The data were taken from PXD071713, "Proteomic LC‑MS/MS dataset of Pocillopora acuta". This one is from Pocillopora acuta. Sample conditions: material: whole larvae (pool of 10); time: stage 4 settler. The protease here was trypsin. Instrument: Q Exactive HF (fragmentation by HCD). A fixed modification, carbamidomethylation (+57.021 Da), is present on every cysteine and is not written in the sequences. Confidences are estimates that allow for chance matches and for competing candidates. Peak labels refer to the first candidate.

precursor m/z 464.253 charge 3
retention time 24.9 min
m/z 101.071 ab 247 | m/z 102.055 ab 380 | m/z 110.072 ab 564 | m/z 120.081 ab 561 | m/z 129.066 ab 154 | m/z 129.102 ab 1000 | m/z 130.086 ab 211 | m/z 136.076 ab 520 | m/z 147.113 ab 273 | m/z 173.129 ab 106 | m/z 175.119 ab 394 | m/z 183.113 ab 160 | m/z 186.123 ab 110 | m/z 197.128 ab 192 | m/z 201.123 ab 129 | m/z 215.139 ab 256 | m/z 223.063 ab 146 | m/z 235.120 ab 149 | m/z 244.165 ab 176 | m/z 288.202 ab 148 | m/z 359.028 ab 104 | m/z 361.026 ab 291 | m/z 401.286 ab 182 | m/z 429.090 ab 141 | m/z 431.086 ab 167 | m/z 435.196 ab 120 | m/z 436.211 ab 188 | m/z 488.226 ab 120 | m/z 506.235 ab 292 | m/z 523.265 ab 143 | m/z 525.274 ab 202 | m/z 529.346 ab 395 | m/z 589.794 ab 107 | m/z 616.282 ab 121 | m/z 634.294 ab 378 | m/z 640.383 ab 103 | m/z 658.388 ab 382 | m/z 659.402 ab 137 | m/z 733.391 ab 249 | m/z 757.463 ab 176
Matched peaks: 175.12 = y1 +R, 288.20 = y2 +I, 401.29 = y3 +I, 529.35 = y4 +Q, 658.39 = y5 +E, 757.46 = y6 +V, 235.12 = b2 +HP, 435.20 = b4 +EA, 506.24 = b5 +A, 634.29 = b6 +Q, 640.38 = y5-H2O, 488.23 = b5-H2O, 616.28 = b6-H2O, 101.07 = immonium Q, 102.06 = immonium E, 110.07 = immonium H
Suggested sequence: HPEAAQVEQIIR
Est. probability: 99%
Next best: none close
Mods: none; Theoretical neutral mass: 1389.7365 Da; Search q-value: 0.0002; Neutral mass: 1389.737 Da; Order taken from the database: H1-P2, E3-A4